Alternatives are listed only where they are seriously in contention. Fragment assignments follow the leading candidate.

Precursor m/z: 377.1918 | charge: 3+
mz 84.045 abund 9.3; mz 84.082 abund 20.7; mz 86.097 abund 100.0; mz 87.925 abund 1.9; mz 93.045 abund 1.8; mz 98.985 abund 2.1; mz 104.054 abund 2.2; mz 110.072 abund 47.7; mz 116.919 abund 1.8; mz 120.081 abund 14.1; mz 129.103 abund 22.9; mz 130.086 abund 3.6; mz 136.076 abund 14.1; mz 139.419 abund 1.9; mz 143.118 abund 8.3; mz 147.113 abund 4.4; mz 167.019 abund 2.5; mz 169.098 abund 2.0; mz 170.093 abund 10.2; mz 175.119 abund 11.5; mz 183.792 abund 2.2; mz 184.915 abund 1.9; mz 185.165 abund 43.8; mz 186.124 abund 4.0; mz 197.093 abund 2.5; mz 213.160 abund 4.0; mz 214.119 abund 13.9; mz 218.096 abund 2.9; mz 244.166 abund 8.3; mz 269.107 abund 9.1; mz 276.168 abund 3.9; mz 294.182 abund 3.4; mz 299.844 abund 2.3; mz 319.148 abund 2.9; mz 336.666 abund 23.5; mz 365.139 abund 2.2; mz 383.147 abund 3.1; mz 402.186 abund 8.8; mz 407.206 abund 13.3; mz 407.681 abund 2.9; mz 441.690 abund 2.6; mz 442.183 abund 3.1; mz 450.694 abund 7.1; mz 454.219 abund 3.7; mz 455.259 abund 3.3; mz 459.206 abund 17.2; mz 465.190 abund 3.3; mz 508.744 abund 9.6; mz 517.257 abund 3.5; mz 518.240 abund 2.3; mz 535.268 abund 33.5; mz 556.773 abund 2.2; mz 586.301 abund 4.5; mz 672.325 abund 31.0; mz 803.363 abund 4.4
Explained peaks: 84.05 [imm(Q-NH3)]; 86.10 [imm(L/I)]; 104.05 [imm(M)]; 110.07 [imm(H)]; 175.12 [y1]; 185.17 [a2]; 186.12 [VN-CO internal]; 213.16 [b2]; 214.12 [VN internal]; 269.11 [MH internal]; 276.17 [y2]; 336.67 [y5²⁺]; 383.15 [NMH internal]; 402.19 [y6²⁺]; 407.21 [y3]; 450.69 [y7-NH3²⁺]; 459.21 [y7²⁺]; 508.74 [y8²⁺]; 517.26 [y4-H2O]; 518.24 [y4-NH3]; 535.27 [y4]; 672.33 [y5]; 803.36 [y6]
Possible peptides:
* LVNMHQMTR, probability 0.99
Mods: none | Chemical formula: C46H80N16O13S2 | Mass error: +0.3 ppm | Share of listed intensity explained: 71% | Bond coverage: 8 of 8 | Neutral mass: 1128.554 Da | Order taken from the database: none

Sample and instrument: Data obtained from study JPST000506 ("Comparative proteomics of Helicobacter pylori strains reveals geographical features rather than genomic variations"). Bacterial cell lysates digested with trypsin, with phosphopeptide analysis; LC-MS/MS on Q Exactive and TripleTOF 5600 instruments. Sample conditions: organism: Helicobacter pylori. Proteolysis was carried out with trypsin.